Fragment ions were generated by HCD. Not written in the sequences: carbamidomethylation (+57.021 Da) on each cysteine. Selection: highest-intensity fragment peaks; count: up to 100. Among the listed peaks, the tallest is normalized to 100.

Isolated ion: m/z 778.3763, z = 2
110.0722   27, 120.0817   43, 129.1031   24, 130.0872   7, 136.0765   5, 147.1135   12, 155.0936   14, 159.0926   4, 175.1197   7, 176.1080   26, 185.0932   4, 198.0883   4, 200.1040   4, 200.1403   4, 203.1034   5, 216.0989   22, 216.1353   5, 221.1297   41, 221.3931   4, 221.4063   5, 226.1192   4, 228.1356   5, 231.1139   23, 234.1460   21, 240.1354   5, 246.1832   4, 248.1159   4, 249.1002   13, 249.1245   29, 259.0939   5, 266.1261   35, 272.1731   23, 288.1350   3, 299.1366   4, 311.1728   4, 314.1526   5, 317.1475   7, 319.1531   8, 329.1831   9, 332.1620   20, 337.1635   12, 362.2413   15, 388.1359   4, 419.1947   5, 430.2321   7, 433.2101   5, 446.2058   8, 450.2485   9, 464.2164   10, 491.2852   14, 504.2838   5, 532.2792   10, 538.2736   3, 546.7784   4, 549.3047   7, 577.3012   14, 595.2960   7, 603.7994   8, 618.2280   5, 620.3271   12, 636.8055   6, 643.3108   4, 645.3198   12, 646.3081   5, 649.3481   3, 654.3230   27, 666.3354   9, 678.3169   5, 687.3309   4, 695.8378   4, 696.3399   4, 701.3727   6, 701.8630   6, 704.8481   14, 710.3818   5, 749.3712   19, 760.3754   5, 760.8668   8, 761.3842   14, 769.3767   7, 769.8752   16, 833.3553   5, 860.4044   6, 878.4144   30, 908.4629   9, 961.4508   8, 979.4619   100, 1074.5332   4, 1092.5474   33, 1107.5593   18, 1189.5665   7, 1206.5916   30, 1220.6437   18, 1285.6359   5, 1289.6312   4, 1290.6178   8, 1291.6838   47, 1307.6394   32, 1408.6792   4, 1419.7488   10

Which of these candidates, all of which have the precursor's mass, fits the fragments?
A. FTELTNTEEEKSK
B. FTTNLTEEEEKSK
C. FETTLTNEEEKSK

Select B (FTTNLTEEEEKSK).

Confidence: near certain, 99%
Explained peaks:
  120.0817 imm. F
  129.1031 y1-H2O
  130.0872 y1-NH3
  147.1135 y1
  185.0932 TT-H2O internal
  198.0883 TN-H2O internal
  200.1403 NL-CO internal
  203.1034 TT internal
  216.0989 TN internal
  216.1353 y2-H2O
  221.1297 a2
  228.1356 NL internal
  231.1139 b2-H2O
  234.1460 y2
  249.1245 b2
  259.0939 EE internal
  299.1366 TTN-H2O internal
  311.1728 TNL-H2O internal
  317.1475 TTN internal
  329.1831 TNL internal
  332.1620 b3-H2O
  362.2413 y3
  388.1359 EEE internal
  430.2321 TTNL internal
  446.2058 b4-H2O
  464.2164 b4
  491.2852 y4
  546.7784 y9 2+
  549.3047 a5
  577.3012 b5
  603.7994 y10 2+
  620.3271 y5
  645.3198 y11-H2O 2+
  654.3230 y11 2+
  695.8378 y12-H2O 2+
  696.3399 y12-NH3 2+
  704.8481 y12 2+
  749.3712 y6
  769.3767 p-H2O 2+
  769.8752 p-NH3 2+
  860.4044 y7-H2O
  878.4144 y7
  961.4508 y8-H2O
  979.4619 y8
  1074.5332 y9-H2O
  1092.5474 y9
  1189.5665 y10-NH3
  1206.5916 y10
  1289.6312 y11-H2O
  1290.6178 y11-NH3
  1307.6394 y11
  1408.6792 y12